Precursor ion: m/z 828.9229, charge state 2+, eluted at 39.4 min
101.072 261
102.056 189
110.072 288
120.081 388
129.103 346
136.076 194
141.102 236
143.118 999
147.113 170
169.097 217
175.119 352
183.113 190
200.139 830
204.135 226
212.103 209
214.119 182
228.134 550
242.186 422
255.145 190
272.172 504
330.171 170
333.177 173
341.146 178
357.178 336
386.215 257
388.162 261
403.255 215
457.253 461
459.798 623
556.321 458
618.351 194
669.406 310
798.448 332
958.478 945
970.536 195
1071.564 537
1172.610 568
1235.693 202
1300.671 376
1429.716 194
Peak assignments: 175.119 -> y1 +R, 272.172 -> y2 +P, 386.215 -> y3 +N, 457.253 -> y4 +A, 556.321 -> y5 +V, 669.406 -> y6 +I, 798.448 -> y7 +E, 958.478 -> y8 +C[Carbamidomethyl], 1071.564 -> y9 +L, 1172.610 -> y10 +T, 1300.671 -> y11 +Q, 1429.716 -> y12 +E, 228.134 -> b2 +NL, 357.178 -> b3 +E, 255.145 -> y2-NH3, 200.139 -> a2, 212.103 -> int(NP), 101.072 -> Q immonium, 102.056 -> E immonium
Rank 1: NLEQTLC[Carbamidomethyl]EIVANPR
Estimated confidence: 99%
Competing matches: -
PTMs: carbamidomethylation on C7 | Elemental formula: C69H117N21O24S | Monoisotopic mass: 1655.8301 Da | Share of listed intensity explained: 56% | Bonds covered: 12 of 13 | Neutral mass: 1655.831 Da | Stretches of unproven order: N1-L2

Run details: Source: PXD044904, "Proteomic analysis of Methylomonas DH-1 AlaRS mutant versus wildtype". The sample under study is from Methylomonas sp. Sample details: strain: DH-1; material: cells; medium: nitrate mineral salts medium with 20% methane. Protein cleavage by trypsin. Spectra were acquired by HCD fragmentation; the instrument was Q Exactive Plus.